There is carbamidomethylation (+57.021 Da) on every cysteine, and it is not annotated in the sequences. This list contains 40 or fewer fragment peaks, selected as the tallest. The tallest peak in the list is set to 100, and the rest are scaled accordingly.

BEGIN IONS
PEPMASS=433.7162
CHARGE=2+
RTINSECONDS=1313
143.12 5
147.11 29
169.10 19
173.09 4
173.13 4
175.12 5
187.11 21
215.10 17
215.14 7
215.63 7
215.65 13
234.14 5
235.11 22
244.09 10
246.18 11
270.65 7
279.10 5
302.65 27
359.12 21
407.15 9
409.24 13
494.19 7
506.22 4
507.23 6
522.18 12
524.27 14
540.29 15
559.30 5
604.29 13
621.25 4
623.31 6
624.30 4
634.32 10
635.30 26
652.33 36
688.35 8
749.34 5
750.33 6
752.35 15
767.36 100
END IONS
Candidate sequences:
1. VDQDYVK (confidence 99%)
Elemental formula: C38H59N9O14; Calculated monoisotopic mass: 865.4181 Da; Backbone bonds with an ion: 6 of 6; From protein: sphinganine-1-phosphate aldolase (SGPL1, A0A3Q1LM94); Measured neutral mass: 865.418 Da
Matched peaks: 767.36 y6 | 652.33 y5 | 147.11 y1 | 635.30 y5-NH3 | 187.11 a2 | 359.12 int. DQD | 215.10 b2 | 524.27 y4 | 409.24 y3 | 522.18 int. DQDY | 246.18 y2 | 244.09 int. DQ | 634.32 y5-H2O | 407.15 int. QDY | 750.33 y6-NH3 | 279.10 int. DY | 749.34 y6-H2O | 621.25 b5 | 506.22 int. QDYV

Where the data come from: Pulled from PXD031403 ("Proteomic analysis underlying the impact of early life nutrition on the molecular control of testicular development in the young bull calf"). This sample is of Bos taurus origin. Experimental condition: material: testes parenchyma. Cleaved with trypsin. Spectra were acquired by HCD fragmentation; the instrument was Q Exactive.